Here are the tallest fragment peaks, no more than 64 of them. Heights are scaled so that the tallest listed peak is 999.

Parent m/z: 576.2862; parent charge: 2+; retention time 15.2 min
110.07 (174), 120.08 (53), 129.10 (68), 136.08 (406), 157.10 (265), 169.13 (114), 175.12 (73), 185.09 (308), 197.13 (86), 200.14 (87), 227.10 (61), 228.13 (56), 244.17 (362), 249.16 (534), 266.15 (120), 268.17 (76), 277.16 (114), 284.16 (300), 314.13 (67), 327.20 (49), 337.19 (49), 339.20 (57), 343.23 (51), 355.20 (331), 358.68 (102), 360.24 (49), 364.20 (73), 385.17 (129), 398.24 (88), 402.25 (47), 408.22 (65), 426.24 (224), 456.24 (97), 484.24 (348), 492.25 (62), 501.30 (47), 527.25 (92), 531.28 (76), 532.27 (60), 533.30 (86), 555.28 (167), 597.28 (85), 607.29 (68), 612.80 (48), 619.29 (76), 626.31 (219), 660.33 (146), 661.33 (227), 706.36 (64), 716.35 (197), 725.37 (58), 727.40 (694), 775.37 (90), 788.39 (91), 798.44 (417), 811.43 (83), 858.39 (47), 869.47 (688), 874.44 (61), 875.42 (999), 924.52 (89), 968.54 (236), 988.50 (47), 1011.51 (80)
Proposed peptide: YISQEELNR 90%
Elemental formula: C49H78N14O18 | Monoisotopic mass: 1150.5619 Da | Error: -3.5 ppm | Share of listed intensity explained: 26% | Bonds covered: 7 of 8 | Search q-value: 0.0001
Interpreted peaks:
110.07 174 unknown
120.08 53 unknown
129.10 68 unknown
136.08 406 imm(Y)
157.10 265 unknown
169.13 114 unknown
175.12 73 y1
185.09 308 unknown
197.13 86 unknown
200.14 87 unknown
227.10 61 unknown
228.13 56 unknown
244.17 362 unknown
249.16 534 a2
266.15 120 y4 2+
268.17 76 unknown
277.16 114 b2
284.16 300 unknown
314.13 67 unknown
327.20 49 unknown
337.19 49 unknown
339.20 57 unknown
343.23 51 unknown
355.20 331 unknown
358.68 102 unknown
360.24 49 unknown
364.20 73 unknown
385.17 129 unknown
398.24 88 unknown
402.25 47 y3
408.22 65 unknown
426.24 224 unknown
456.24 97 unknown
484.24 348 unknown
492.25 62 b4
501.30 47 unknown
527.25 92 unknown
531.28 76 y4
532.27 60 unknown
533.30 86 unknown
555.28 167 unknown
597.28 85 unknown
607.29 68 unknown
612.80 48 unknown
619.29 76 unknown
626.31 219 unknown
660.33 146 y5
661.33 227 unknown
706.36 64 unknown
716.35 197 unknown
725.37 58 unknown
727.40 694 unknown
775.37 90 unknown
788.39 91 y6
798.44 417 unknown
811.43 83 unknown
858.39 47 y7-NH3
869.47 688 unknown
874.44 61 unknown
875.42 999 y7
924.52 89 unknown
968.54 236 unknown
988.50 47 y8
1011.51 80 unknown
Looks chimeric with: SPVAAPESAVPK (2+, m/z 576.82): 185.09 [b2], 244.17 [y2], 284.16 [b3], 343.23 [y3], 355.20 [b4], 426.24 [b5], 501.30 [y5], 727.40 [y7], 798.44 [y8], 869.47 [y9], 968.54 [y10]

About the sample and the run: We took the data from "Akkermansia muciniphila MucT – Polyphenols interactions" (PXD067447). Organism: Akkermansia muciniphila ATCC BAA-835. Sample details: strain: MucT (ATCC BAA-835); material: cells; medium: basal medium; treatment: vehicle control; time: 12 h. The proteins were cleaved with trypsin. The instrument was Orbitrap Exploris 480, and the fragmentation method was HCD.